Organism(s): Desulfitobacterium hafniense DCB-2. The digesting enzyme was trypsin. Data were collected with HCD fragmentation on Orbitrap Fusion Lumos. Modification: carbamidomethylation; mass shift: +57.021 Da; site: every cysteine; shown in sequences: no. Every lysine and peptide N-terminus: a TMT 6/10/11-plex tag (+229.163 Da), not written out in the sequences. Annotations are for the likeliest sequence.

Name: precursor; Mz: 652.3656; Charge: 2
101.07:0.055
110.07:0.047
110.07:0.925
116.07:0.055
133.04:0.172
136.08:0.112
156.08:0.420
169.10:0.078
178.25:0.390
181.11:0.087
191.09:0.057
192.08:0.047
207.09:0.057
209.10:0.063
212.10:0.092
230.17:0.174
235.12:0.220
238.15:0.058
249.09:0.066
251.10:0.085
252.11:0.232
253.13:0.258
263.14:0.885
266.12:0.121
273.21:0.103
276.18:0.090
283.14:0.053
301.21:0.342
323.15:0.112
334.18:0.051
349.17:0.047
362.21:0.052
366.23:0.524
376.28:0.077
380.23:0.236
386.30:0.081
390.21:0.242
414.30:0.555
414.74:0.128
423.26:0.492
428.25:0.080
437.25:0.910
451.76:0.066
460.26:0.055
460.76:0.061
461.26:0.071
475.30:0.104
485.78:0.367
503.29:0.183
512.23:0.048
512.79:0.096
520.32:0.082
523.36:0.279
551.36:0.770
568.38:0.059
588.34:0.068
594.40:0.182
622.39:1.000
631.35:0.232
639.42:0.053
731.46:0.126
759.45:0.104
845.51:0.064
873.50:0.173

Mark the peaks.
110.07 [immonium H], 169.10 [int. PA], 181.11 [int. HA-CO], 209.10 [int. HA], 212.10 [int. NP], 230.17 [whole tag], 252.11 [int. HN], 263.14 [y2], 273.21 [a1], 283.14 [int. NPA], 301.21 [b1], 323.15 [int. AHN], 334.18 [y3], 349.17 [int. HNP], 380.23 [b5++], 386.30 [a2], 414.30 [b2], 428.25 [b6-H2O++], 437.25 [b6++], 485.78 [b7++], 512.79 [b8-NH3++], 523.36 [a3], 551.36 [b3], 594.40 [a4], 622.39 [b4], 731.46 [a5], 759.45 [b5], 845.51 [a6], 873.50 [b6]

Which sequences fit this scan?
ALHAHNPAPF
How sure: 99%

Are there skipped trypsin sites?
Missed sites: 0.